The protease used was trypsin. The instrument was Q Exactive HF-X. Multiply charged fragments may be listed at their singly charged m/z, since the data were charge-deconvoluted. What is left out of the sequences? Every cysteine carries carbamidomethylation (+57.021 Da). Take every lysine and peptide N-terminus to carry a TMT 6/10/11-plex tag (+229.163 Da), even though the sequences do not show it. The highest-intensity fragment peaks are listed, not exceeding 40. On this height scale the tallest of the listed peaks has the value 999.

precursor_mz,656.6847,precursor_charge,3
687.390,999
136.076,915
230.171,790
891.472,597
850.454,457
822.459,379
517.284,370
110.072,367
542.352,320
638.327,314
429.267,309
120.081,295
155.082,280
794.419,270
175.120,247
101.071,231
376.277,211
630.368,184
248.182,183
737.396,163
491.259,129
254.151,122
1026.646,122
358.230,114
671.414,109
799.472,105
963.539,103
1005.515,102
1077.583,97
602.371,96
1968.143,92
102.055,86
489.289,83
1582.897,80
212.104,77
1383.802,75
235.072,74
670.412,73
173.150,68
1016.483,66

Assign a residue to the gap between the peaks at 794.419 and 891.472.
The gap amounts to 97.053; the matching residue is proline (P) at residue mass 97.053.

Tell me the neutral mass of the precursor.
Evaluating 3 × (m/z − 1.00728) gives 1967.032 Da.

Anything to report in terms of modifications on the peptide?
No modification to report.

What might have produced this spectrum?
TGELGYLNPGVFTQSR (confidence 99%)

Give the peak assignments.
y(1) = 175.120, y(4) = 491.259, y(5) = 638.327, y(6) = 737.396, y(7) = 794.419, y(8) = 891.472, y(9) = 1005.515, b(3) = 517.284, b(4) = 630.368, b(5) = 687.390, b(6) = 850.454, b(7) = 963.539, b(8) = 1077.583, a(3) = 489.289, a(4) = 602.371, a(6) = 822.459, internal PG = 155.082, internal NP = 212.104, internal PGV = 254.151, immonium Q = 101.071, immonium E = 102.055, immonium F = 120.081, immonium Y = 136.076, cleaved tag = 230.171

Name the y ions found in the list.
y1, y4, y5, y6, y7, y8 and y9.